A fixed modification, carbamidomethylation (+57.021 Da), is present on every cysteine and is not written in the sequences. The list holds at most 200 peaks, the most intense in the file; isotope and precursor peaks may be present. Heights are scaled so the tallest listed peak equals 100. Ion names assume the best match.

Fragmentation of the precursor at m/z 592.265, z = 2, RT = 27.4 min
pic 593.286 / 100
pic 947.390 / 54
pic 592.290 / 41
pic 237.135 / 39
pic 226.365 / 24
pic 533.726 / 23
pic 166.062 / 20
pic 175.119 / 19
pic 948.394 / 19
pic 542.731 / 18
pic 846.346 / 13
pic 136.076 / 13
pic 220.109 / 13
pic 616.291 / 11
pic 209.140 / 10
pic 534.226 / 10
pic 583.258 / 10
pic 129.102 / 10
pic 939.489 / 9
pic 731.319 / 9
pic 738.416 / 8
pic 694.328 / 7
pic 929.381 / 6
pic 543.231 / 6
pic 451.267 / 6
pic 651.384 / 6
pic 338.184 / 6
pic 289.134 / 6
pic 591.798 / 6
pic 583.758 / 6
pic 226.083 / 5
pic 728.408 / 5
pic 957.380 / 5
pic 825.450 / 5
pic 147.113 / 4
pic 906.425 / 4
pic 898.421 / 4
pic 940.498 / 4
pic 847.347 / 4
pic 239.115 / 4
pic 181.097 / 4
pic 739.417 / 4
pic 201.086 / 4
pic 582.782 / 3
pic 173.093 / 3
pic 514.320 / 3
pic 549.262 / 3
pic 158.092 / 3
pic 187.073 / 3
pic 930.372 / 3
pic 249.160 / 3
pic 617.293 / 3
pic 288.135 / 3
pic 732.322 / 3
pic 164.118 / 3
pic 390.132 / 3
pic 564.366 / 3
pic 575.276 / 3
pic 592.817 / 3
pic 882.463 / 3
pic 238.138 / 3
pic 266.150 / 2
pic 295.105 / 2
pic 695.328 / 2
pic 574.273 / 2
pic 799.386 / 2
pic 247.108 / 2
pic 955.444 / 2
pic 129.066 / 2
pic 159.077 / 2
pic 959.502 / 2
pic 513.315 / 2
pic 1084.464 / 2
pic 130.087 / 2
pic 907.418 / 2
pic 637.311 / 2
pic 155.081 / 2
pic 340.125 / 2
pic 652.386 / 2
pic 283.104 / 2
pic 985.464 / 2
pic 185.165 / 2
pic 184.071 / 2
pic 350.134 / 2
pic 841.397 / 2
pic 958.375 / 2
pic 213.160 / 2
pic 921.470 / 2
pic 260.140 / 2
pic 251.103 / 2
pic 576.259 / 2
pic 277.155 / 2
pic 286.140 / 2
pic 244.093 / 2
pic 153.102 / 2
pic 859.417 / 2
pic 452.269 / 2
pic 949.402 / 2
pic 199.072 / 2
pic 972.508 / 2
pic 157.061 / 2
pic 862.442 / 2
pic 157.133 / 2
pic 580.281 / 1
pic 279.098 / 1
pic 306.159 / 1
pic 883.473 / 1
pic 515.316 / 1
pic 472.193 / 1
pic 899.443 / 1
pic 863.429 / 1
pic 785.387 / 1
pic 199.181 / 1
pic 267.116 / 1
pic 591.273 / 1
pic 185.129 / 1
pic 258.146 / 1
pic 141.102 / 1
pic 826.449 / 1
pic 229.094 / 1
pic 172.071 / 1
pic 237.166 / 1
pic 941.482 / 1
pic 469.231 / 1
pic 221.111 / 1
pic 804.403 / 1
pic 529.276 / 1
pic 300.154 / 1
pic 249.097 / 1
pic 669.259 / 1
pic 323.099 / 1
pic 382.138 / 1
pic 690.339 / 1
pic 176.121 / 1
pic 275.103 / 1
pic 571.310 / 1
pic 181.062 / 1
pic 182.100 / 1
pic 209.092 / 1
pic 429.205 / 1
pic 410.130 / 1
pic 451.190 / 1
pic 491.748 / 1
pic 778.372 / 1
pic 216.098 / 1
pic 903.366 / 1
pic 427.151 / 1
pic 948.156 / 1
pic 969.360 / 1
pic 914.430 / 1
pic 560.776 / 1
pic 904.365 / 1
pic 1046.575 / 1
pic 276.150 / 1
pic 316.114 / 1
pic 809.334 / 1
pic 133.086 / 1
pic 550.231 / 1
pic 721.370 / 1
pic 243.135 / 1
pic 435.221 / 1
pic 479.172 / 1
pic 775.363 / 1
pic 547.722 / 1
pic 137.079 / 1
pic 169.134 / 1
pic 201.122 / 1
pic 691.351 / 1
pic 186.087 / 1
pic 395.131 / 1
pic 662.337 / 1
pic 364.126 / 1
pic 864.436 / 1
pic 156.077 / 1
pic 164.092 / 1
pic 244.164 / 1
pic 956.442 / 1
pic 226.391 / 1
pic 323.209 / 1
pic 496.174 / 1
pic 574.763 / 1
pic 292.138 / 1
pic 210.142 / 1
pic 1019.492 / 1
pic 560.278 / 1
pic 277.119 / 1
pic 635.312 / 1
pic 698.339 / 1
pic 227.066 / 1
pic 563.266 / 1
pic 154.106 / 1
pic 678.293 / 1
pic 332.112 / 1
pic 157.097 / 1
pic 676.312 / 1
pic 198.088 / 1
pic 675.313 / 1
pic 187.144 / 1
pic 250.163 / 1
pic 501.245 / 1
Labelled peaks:
* 175.119 = y1
* 306.159 = y2
* 616.291 = y4
* 731.319 = y5
* 846.346 = y6
* 947.390 = y7
* 1084.464 = y8
* 542.731 = y8++
* 237.135 = b2
* 338.184 = b3
* 158.092 = y1-NH3
* 289.134 = y2-NH3
* 929.381 = y7-H2O
* 930.372 = y7-NH3
* 533.726 = y8-H2O++
* 550.231 = b5-H2O
* 209.140 = a2
* 583.258 = p-H2O++
* 239.115 = int(HT)
* 332.112 = int(TDD)
* 136.076 = immonium Y
* 137.079 = immonium Y isotope
* 176.121 = y1 isotope
* 210.142 = a2 isotope
* 238.138 = b2 isotope
* 534.226 = y8-H2O++ isotope
* 543.231 = y8++ isotope
* 583.758 = p-H2O++ isotope
* 617.293 = y4 isotope
* 732.322 = y5 isotope
* 847.347 = y6 isotope
* 948.394 = y7 isotope
* 949.402 = y7 2nd isotope
Putative peptide: VHTDDFYMR
Confidence in the match: 99%
Modifications: none; Formula: C52H74N14O16S; Theoretical neutral mass: 1182.5128 Da; Matched intensity: 38%; Cleavages seen: 7 of 8; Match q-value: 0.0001; Organism: Homo sapiens; Observed mass: 1182.515 Da

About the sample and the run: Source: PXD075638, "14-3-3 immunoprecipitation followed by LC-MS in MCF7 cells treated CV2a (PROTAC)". The analysed material came from Homo sapiens. The sample: strain: MCF7; material: cells; extract: pan-14-3-3 immunoprecipitation. The proteins had been digested by trypsin. Precursors were fragmented using HCD; instrument: Orbitrap Exploris 480.